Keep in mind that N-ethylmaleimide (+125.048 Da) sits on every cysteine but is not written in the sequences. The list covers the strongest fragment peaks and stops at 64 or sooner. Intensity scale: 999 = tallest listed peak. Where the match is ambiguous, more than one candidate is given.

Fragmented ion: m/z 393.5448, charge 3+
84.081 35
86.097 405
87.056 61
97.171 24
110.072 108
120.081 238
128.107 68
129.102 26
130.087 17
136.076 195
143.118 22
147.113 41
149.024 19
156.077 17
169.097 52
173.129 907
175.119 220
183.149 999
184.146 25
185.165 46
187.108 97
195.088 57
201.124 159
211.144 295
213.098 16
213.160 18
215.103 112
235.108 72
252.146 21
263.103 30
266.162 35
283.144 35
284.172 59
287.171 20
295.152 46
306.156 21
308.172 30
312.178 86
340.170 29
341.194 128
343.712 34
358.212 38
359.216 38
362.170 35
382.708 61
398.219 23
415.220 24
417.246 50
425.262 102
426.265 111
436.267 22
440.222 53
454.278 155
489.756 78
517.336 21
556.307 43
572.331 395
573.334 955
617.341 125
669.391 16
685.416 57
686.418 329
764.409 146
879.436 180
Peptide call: SLVDFYLGHK (confident, 99%)
Formula: C56H83N13O15
Calculated mass: 1177.6132 Da
Source protein: Ubiquitin carboxyl-terminal hydrolase puf (puf, Q9VC56)
Protein positions: 2749-2758
Organism: Drosophila melanogaster
Order not fixed by the main ion series: S1-L2
Fragment ions: 173.13 [a2], 86.10 [imm(L/I)], 120.08 [imm(F)], 136.08 [imm(Y)], 879.44 [y7], 201.12 [b2], 454.28 [y4], 764.41 [y6], 341.19 [y3], 617.34 [y5], 110.07 [imm(H)], 489.76 [y8++], 382.71 [y6++], 284.17 [y2], 440.22 [y7++], 147.11 [y1], 84.08 [imm(K-NH3)], 266.16 [y2-H2O], 362.17 [int. VDF], 308.17 [int. LGH], 129.10 [y1-H2O], 415.22 [b4], 436.27 [y4-H2O], 130.09 [y1-NH3]

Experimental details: Organism of origin: Drosophila melanogaster. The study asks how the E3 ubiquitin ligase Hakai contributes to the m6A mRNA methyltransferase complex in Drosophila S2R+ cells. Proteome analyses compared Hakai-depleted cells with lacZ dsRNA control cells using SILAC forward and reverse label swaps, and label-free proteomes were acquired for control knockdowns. The peptides come from proteins digested with trypsin. MS2 spectra: HCD, acquired on Q Exactive Plus.